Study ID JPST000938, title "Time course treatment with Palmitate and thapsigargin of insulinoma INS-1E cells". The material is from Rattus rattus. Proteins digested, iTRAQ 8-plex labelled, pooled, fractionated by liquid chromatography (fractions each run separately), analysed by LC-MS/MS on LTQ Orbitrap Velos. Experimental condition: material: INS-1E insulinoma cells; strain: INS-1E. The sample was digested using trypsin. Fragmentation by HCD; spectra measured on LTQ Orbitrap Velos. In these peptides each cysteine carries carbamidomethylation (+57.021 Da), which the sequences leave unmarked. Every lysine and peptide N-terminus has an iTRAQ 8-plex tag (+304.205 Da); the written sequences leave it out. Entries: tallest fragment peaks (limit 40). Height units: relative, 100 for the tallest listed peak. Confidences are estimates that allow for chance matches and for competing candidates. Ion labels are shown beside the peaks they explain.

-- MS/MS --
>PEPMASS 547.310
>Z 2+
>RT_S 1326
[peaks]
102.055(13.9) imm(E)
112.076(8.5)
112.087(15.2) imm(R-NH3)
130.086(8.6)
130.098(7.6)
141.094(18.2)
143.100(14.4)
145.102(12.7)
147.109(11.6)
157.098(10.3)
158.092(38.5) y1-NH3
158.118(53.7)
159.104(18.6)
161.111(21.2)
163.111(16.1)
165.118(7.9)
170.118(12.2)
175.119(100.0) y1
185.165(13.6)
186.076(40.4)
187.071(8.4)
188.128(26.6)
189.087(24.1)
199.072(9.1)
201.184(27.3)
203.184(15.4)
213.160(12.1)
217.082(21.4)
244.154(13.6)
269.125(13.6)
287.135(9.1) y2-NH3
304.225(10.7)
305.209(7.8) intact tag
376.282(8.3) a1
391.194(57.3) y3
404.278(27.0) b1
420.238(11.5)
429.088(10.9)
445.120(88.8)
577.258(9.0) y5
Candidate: VLADSER, good, 90%; or VLESGER, speculative, 5%
Different peptides fit this precursor.
Mods: only the fixed ones | Chemical formula: C39[13C]7H80N13[15N]O16 | Calculated monoisotopic mass: 1092.6082 Da | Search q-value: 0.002 | From protein: DDB1 and CUL4 associated factor 15 (Dcaf15, D3ZFW6) | Protein positions: 594-600 | Measured neutral mass: 1092.605 Da | Order not fixed by the main ion series: A3-D4, S5-E6